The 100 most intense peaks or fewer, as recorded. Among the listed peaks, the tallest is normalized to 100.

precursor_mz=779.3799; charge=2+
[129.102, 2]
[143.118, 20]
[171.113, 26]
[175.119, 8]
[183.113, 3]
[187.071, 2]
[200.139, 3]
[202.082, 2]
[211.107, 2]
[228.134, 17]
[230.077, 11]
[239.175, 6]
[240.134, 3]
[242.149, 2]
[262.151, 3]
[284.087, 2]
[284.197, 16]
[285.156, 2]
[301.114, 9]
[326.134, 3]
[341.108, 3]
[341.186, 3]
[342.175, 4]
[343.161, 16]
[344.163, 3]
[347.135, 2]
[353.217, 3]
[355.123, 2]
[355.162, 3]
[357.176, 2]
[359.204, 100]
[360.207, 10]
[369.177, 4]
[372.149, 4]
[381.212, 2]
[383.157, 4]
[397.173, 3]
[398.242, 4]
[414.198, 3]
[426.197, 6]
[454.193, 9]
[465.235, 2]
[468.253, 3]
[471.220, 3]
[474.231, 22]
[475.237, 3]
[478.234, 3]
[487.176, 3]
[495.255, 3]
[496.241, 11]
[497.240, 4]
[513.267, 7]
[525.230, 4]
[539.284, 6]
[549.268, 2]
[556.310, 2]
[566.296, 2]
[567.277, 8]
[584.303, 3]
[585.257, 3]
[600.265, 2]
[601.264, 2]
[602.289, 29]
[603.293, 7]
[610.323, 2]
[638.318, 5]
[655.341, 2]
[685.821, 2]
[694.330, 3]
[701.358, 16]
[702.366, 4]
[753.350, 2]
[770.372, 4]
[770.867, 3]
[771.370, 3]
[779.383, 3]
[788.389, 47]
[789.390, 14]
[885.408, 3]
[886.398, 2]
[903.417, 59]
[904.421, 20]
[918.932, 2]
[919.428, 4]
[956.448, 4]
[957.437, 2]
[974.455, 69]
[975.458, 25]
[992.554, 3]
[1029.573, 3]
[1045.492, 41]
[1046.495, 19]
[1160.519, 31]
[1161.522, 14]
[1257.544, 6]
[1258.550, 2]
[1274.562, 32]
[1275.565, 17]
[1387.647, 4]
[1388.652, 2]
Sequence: GLLNDAADSVQDPSR - 0.99
Formula: C63H104N20O26 | Calculated mass: 1556.7431 Da | Mass error: +1.4 ppm | Share of listed intensity explained: 87% | Bond coverage: 13 of 14 | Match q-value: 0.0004 | From protein: PspA/IM30 family protein (C7S16_1101, A0AAW9D4S7) | Residues: 13-27 | Protein's organism: Burkholderia thailandensis | Neutral mass: 1556.745 Da | Order not shown by the fragments: G1-L2
Assigned peaks: 175.119 = y1+, 262.151 = y2+, 359.204 = y3+, 474.231 = y4+, 602.289 = y5+, 701.358 = y6+, 788.389 = y7+, 903.417 = y8+, 974.455 = y9+, 1045.492 = y10+, 1160.519 = y11+, 1274.562 = y12+, 1387.647 = y13+, 694.330 = y13++, 171.113 = b2+, 284.197 = b3+, 398.242 = b4+, 513.267 = b5+, 584.303 = b6+, 655.341 = b7+, 770.372 = b8+, 342.175 = y3-NH3+, 585.257 = y5-NH3+, 885.408 = y8-H2O+, 886.398 = y8-NH3+, 956.448 = y9-H2O+, 957.437 = y9-NH3+, 1257.544 = y12-NH3+, 381.212 = b4-NH3+, 495.255 = b5-H2O+, 496.241 = b5-NH3+, 566.296 = b6-H2O+, 567.277 = b6-NH3+, 638.318 = b7-NH3+, 143.118 = a2+, 556.310 = a6+, 779.383 = precursor++, 187.071 = int. DA, 200.139 = int. LN-CO, 202.082 = int. ND-CO, 228.134 = int. LN, 230.077 = int. ND, 301.114 = int. NDA, 343.161 = int. LND, 372.149 = int. NDAA, 414.198 = int. LNDA, 344.163 = int. LND 13C, 360.207 = y3+ 13C, 475.237 = y4+ 13C, 497.240 = b5-NH3+ 13C, 603.293 = y5+ 13C, 702.366 = y6+ 13C, 771.370 = b8+ 13C, 789.390 = y7+ 13C, 904.421 = y8+ 13C, 975.458 = y9+ 13C, 1046.495 = y10+ 13C, 1161.522 = y11+ 13C, 1258.550 = y12-NH3+ 13C, 1275.565 = y12+ 13C, 1388.652 = y13+ 13C

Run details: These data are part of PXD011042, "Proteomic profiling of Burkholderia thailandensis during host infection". The study covers Homo sapiens and Burkholderia thailandensis. Recorded for this sample: extract: total lysate (input); fraction: gel band 10. Digestion of the proteins employed trypsin. Data acquired on Q Exactive.